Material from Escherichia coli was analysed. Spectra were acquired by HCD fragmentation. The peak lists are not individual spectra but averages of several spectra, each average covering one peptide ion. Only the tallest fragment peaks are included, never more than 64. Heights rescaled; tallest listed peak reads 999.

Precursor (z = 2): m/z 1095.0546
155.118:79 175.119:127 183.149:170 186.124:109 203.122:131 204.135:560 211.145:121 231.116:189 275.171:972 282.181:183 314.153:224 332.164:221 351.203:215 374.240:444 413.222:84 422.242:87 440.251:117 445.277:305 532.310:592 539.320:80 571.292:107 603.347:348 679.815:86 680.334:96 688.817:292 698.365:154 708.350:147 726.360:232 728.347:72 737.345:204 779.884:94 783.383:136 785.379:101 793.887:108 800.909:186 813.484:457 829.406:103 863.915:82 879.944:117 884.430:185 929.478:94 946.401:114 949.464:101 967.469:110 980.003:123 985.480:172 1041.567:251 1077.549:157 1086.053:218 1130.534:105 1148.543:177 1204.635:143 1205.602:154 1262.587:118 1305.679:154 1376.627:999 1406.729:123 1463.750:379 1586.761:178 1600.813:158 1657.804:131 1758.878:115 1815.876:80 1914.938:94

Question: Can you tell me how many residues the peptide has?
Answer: The peptide has 23 residues.

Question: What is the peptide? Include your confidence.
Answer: {"VMTVGTHGTTYGGNPLASAVAGK": "confident, 99%"}

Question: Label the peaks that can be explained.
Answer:
204.135,y2
275.171,y3
374.240,y4
445.277,y5
532.310,y6
603.347,y7
813.484,y9
1041.567,y12
1204.635,y13
1305.679,y14
1406.729,y15
1463.750,y16
1600.813,y17
800.909,y17^2
1758.878,y19
879.944,y19^2
929.478,y20^2
980.003,y21^2
231.116,b2
332.164,b3
726.360,b7
783.383,b8
884.430,b9
985.480,b10
1148.543,b11
1262.587,b13
1376.627,b14
688.817,b14^2
737.345,b15^2
1586.761,b16
793.887,b16^2
1657.804,b17
829.406,b17^2
1815.876,b19
1914.938,b20
186.124,y2-H2O
314.153,b3-H2O
413.222,b4-H2O
571.292,b6-H2O
708.350,b7-H2O
967.469,b10-H2O
1130.534,b11-H2O
679.815,b14-H2O^2
785.379,b16-NH3^2
863.915,b18-H2O^2
949.464,b20-NH3^2
203.122,a2
698.365,a7
1086.053,precursor-H2O^2
183.149,int. PL-CO
211.145,int. PL
282.181,int. PLA
440.251,int. PLASA
539.320,int. PLASAV

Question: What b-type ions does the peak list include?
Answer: b2, b3, b7, b8, b9, b10, b11, b13, b14, b15, b16, b17, b19 and b20.

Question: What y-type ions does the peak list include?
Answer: y2, y3, y4, y5, y6, y7, y9, y12, y13, y14, y15, y16, y17, y19, y20 and y21.

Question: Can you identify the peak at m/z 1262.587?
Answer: That peak, m/z 1262.587, is b13: the first 13 residues (VMTVGTHGTTYGG), charge 1+.